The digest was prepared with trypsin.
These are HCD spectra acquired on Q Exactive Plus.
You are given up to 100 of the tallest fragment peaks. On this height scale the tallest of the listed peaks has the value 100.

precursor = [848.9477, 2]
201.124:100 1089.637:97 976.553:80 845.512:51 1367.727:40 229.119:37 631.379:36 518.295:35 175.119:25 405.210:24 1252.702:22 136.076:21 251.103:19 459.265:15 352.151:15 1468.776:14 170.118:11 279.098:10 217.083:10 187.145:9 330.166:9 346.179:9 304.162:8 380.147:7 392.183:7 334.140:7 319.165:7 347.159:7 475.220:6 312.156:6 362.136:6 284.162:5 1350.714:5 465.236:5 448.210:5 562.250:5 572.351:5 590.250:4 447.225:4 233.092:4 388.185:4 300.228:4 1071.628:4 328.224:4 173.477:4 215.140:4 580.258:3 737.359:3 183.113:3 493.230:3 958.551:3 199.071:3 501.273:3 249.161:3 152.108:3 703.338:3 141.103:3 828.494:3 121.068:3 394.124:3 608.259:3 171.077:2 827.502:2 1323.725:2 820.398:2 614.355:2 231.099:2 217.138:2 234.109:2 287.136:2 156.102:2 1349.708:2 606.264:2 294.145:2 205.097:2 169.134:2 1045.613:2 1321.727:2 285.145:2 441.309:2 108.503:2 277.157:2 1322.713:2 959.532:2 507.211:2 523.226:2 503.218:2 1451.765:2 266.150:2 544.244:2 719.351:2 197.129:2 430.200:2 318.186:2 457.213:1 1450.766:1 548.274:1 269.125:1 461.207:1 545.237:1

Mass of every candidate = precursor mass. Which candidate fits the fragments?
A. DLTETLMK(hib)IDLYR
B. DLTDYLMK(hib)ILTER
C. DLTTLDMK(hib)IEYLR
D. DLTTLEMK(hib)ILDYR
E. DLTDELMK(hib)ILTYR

Choice B, DLTDYLMK(hib)ILTER. Matching the b and y ions to the spectrum gives 5 for A, 14 for B, 5 for C, 5 for D and 6 for E.

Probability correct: 90%
Peak identities: imm Y 136.076, y1 175.119, int. LT-CO 187.145, int. LT-H2O 197.129, int. TD-H2O 199.071, a2 201.124, int. LT 215.140, int. TD 217.083, b2 229.119, int. TE 231.099, int. YL-CO 249.161, int. DY-CO 251.103, int. YL 277.157, int. DY 279.098, y2-NH3 287.136, int. K(hib)I-CO 300.228, y2 304.162, b3-H2O 312.156, int. MK(hib)-CO 318.186, int. K(hib)I 328.224, b3 330.166, int. MK(hib) 346.179, int. TDY-H2O 362.136, int. TDY 380.147, y3-NH3 388.185, int. DYL 392.183, y3 405.210, int. K(hib)IL 441.309, int. LMK(hib) 459.265, int. LTDY 493.230, y4-NH3 501.273, y4 518.295, int. DYLM 523.226, int. LMK(hib)I 572.351, a5 580.258, b5-H2O 590.250, b5 608.259, y5-NH3 614.355, y5 631.379, b6-H2O 703.338, y6-H2O 827.502, y6 845.512, y7-NH3 959.532, y7 976.553, y8-H2O 1071.628, y8 1089.637, y9 1252.702, y10-H2O 1349.708, y10 1367.727, y11-H2O 1450.766, y11-H2O+i 1451.765, y11 1468.776